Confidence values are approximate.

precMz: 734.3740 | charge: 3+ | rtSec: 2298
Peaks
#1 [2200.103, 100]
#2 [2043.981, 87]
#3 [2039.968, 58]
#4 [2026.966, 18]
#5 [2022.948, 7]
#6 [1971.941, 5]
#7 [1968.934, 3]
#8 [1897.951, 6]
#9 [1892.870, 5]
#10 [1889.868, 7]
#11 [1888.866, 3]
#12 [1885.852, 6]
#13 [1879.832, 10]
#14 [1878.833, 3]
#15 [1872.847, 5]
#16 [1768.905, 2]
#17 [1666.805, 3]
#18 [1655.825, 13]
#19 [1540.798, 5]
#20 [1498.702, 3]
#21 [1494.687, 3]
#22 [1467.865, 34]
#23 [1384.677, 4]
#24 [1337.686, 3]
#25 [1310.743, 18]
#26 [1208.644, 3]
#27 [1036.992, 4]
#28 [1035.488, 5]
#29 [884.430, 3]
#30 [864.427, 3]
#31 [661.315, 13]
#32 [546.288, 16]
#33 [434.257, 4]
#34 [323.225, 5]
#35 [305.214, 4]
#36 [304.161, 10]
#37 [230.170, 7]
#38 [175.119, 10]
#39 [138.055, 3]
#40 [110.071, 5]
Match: [TMTpro]-ETAEEEK[TMTpro]DDLEER 0.99
Modified residues: a TMTpro tag on the N-terminus and a TMTpro tag on K7; Elemental formula: C79[13C]14H151N19[15N]4O37; Matched intensity: 20%; Organism: Rattus norvegicus
Marked peaks:
- 175.119: y1
- 304.161: y2
- 305.214: intact tag
- 434.257: b1
- 546.288: y4
- 661.315: y5
- 864.427: b5
- 884.430: y12++
- 1208.644: y7
- 1337.686: y8
- 1540.798: b8
- 1655.825: b9
- 1666.805: y11
- 1768.905: b10
- 1897.951: b11

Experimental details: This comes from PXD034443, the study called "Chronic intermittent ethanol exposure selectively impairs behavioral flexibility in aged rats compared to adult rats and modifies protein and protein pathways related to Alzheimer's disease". Taxonomy: Rattus norvegicus. Conditions of this sample: material: hippocampus; time: young adult (8 weeks old at start); tmt mix: ethanol gavage and water gavage rats; fraction: 22. Digest: trypsin. Measured on Q Exactive HF.